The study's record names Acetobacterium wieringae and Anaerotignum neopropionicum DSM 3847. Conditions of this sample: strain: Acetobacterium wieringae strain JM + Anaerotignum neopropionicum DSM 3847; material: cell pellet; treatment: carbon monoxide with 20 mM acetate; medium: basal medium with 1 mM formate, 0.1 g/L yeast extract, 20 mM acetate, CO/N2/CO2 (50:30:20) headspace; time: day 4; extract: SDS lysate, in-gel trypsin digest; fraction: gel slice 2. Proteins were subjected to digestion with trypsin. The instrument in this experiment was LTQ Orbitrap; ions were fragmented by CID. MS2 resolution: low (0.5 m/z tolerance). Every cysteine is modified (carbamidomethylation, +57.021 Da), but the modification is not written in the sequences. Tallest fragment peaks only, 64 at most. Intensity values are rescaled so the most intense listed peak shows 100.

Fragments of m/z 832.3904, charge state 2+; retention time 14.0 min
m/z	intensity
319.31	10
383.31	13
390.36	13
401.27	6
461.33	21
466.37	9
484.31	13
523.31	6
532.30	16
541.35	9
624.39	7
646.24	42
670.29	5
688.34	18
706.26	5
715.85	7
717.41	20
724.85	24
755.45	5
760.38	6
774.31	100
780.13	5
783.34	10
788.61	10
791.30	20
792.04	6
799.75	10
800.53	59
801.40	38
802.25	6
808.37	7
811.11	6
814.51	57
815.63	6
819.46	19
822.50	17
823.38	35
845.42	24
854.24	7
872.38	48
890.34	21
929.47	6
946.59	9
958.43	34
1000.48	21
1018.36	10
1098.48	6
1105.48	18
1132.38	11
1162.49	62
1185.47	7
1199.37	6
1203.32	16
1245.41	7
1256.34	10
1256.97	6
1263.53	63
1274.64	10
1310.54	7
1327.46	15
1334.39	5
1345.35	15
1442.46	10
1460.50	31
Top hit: SGAGGATGM(+15.99)LAGANAAADGK
Conf.: high
Other candidates: none
Modifications: oxidation on M9
Calculated mass: 1662.7631 Da
Error: +1.9 ppm
Intensity explained: 62%
Bond coverage: 14 of 19
From protein: Tripartite tricarboxylate transporter family receptor (CLNEO_14210, A0A136WG81)
Location: 86-105
Precursor neutral mass: 1662.766 Da
Peak annotations: 461.33 (y(5)); 532.30 (y(6)); 646.24 (y(7)); 717.41 (y(8)); 774.31 (y(9)); 845.42 (y(10)); 958.43 (y(11)); 1105.48 (y(12)); 1162.49 (y(13)); 1263.53 (y(14)); 724.85 (y(17)++); 760.38 (y(18)++); 401.27 (b(6)); 706.26 (b(9)); 890.34 (b(11)); 1018.36 (b(13)); 1132.38 (b(14)); 1274.64 (b(16)); 1460.50 (b(18)); 1245.41 (y(14)-H2O); 715.85 (y(17)-H2O++); 688.34 (b(9)-H2O); 872.38 (b(11)-H2O); 929.47 (b(12)-H2O); 1000.48 (b(13)-H2O); 1185.47 (b(15)-H2O); 1327.46 (b(17)-H2O); 791.30 (a(10)); 823.38 (precursor-H2O++)